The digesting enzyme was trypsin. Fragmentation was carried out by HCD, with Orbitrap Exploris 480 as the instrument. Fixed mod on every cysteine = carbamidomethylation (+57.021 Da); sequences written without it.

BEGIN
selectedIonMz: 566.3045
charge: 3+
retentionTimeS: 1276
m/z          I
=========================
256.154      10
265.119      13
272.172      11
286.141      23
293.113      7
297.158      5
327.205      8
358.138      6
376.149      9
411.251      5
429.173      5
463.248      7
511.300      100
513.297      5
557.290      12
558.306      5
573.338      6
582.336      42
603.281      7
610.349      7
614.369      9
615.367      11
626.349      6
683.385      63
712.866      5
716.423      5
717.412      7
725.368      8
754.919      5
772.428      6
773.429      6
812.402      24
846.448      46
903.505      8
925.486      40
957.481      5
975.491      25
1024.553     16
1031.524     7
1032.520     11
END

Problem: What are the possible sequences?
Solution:
  TSGTVNLVLSDQAHVR 0.99

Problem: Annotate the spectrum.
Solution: y3 +HVR at 411.251; y5 +QA at 610.349; y6 +D at 725.368; y7 +S at 812.402; y8 +L at 925.486; y8++ at 463.248; y9 +V at 1024.553; y11++ +NL at 626.349; y14++ +GTV at 754.919; b8 at 772.428; y5-NH3++ at 297.158; y13-H2O++ at 717.412; int. VNL at 327.205